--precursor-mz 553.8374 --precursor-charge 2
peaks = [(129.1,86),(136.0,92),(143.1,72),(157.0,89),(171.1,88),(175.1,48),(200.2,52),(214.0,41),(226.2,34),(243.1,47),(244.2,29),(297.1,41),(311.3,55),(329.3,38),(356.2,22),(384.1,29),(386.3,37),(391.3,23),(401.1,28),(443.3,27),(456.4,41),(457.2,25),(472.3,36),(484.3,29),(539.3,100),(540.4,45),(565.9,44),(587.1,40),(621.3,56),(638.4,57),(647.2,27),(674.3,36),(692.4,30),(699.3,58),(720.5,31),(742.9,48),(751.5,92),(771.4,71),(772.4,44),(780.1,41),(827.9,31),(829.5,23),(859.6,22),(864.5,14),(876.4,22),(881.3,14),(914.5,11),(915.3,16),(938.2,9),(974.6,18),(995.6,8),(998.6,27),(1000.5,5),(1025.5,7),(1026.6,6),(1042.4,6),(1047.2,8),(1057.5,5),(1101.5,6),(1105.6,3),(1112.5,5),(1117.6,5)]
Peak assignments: {"y5+": 539.3, "y7+": 751.5, "b2+": 129.1, "y6+": 638.4, "y1+": 175.1, "b3+": 243.1, "y5+ 13C": 540.4, "y3+": 329.3, "b4+": 356.2, "y8+": 864.5, "b10-H2O+": 914.5}
Best match: AGNLLVPLGPR 99%
Molecular formula: C50H87N15O13; Theoretical neutral mass: 1105.6608 Da; Explained intensity: 25%; Taxon: Mus musculus; Order not shown by the fragments: A1-G2, P7-L8, G9-P10

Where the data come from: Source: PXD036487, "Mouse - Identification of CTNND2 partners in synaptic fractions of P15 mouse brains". Species: Mus musculus. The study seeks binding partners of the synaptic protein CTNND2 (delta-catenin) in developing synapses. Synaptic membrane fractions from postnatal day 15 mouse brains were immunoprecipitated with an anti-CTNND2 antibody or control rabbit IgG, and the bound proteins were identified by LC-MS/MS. Sample conditions: strain: Swiss; material: brain synaptic membrane fraction; time: postnatal day 15. The protease used was trypsin. Mass spectrometer: Orbitrap Fusion. Fragmentation method: HCD. Fragment tolerance: 0.5 m/z.